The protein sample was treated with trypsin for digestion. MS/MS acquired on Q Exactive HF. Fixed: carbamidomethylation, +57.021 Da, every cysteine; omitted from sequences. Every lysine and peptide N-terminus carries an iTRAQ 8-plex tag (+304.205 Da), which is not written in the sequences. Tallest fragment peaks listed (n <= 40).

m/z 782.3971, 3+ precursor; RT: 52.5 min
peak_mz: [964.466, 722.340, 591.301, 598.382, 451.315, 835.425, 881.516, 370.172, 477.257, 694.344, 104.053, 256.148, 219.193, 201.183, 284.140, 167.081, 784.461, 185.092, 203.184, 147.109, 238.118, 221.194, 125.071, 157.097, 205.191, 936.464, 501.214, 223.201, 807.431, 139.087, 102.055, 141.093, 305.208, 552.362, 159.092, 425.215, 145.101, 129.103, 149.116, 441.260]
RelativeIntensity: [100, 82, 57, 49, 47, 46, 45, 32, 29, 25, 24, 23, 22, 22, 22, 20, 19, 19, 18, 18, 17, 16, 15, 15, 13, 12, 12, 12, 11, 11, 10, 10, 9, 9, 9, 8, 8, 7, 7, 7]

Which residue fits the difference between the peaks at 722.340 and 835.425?
Peak-to-peak difference 113.085; matches leucine or isoleucine (L/I), residue mass 113.084.

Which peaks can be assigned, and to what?
102.055 is immonium E, 104.053 is immonium M, 157.097 is internal PS-CO, 159.092 is immonium W, 167.081 is internal PS-H2O, 185.092 is internal PS, 284.140 is internal PW, 305.208 is cleaved tag, 370.172 is internal PSAN, 441.260 is y4++, 451.315 is y1, 477.257 is b2, 591.301 is b3, 598.382 is y2, 694.344 is a4, 722.340 is b4, 784.461 is y3, 807.431 is a5, 835.425 is b5, 881.516 is y4, 964.466 is b6

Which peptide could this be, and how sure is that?
GDNMLEPSANMPWFK (confidence 0.99)

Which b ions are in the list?
b2, b3, b4, b5 and b6.

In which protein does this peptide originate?
Elongation factor 1-alpha (EEF1A1, A0A452E2H7), residues 198 to 212 (not unique: other genes encoding it, 2).